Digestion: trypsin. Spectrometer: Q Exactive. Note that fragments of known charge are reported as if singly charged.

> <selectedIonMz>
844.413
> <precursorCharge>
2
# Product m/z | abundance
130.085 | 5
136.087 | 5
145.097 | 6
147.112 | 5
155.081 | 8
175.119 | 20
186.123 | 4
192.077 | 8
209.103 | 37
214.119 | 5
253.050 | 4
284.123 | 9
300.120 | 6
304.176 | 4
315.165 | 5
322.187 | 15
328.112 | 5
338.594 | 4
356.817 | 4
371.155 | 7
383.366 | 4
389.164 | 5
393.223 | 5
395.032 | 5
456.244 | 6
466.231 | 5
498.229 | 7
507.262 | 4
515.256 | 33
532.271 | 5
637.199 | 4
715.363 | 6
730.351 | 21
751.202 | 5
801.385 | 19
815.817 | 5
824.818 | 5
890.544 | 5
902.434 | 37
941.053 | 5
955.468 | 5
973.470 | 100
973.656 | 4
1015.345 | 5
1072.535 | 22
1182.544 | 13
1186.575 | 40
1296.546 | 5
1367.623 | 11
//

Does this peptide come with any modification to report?
The answer is no.

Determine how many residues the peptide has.
17 residues long.

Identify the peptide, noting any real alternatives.
1. ATESLNVATASQPGADR: 99%

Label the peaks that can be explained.
a2 at 145.10, b2-H2O at 155.08, y1 at 175.12, NV-CO internal at 186.12, NV internal at 214.12, b3-H2O at 284.12, SLN internal at 315.17, b4-H2O at 371.16, b4 at 389.16, y5-NH3 at 498.23, y5 at 515.26, b7 at 715.36, y7 at 730.35, y8 at 801.39, y9 at 902.43, y10-H2O at 955.47, y10 at 973.47, y11 at 1072.54, y12 at 1186.58

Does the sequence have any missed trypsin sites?
It has none.